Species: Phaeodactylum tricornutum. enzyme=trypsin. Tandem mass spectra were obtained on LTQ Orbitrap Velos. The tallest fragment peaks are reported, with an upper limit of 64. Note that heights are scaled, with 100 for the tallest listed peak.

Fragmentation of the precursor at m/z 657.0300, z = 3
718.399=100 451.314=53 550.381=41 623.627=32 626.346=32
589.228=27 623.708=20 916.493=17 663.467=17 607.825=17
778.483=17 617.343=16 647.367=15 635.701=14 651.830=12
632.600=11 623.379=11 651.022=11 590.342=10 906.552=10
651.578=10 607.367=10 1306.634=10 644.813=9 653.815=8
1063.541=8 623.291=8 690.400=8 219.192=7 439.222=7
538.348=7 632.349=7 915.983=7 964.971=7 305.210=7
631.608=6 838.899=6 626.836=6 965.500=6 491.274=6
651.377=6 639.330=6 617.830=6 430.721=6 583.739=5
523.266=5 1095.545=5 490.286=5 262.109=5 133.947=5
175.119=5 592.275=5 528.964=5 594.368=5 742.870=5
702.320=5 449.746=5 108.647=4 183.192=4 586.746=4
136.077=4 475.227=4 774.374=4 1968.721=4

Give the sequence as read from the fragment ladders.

Precursor m/z = 657.0300, charge = 3+, neutral mass = 1968.068 Da.

Here is the y series, read from the C-terminus and starting from water plus a proton (19.018):
y1 451.314: +432.296 = K(+304.21)
y2 550.381: +99.067 = V
y3 663.467: +113.086 = L/I
y4 778.483: +115.016 = D
y5 906.552: +128.069 = Q
From the final y ion to the full peptide (MH+): 1062.52 = a gap that this step does not resolve

For the b series, read from the N-terminus and start from a proton (1.007):
b ion 491.274: +490.267 = a gap, perhaps W, or A + D, or E + G, after taking off the terminal +304.21
b ion 590.342: +99.068 = V
b ion 647.367: +57.025 = G
b ion 718.399: +71.032 = A
b ion 916.493: +198.094 = a gap, perhaps P + T
b ion 1063.541: +147.048 = M(+15.99)
b ion 1306.634: +243.093 = a gap, perhaps D + Q, or E + N, or G + W
Taking water and the last b ion from MH+ leaves 644.43 = a gap that this step does not resolve

Together the steps give <gap 490.267>VGA<gap 198.094>M[Oxidation]QDLVK[iTRAQ8plex], with each open stretch written as its mass. Any L could be I.

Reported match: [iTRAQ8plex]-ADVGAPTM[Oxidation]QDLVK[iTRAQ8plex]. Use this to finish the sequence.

490.267 = [iTRAQ8plex]-AD (calculated 490.269)
198.094 = PT (calculated 198.100)
Whole peptide: calculated 1968.081 Da, measured 1968.068.

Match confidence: confident, 99%
Interpreted peaks: {"305.210": "whole tag", "451.314": "y1", "491.274": "b2", "550.381": "y2", "589.228": "internal PTM[Oxidation]QD", "590.342": "b3", "617.343": "y8-H2O^2", "617.830": "y8-NH3^2", "626.346": "y8^2", "635.701": "prec-CH4SO^3", "647.367": "b4", "651.022": "prec-H2O^3", "663.467": "y3", "690.400": "a5", "718.399": "b5", "778.483": "y4", "906.552": "y5", "916.493": "b7", "1063.541": "b8", "1306.634": "b10"}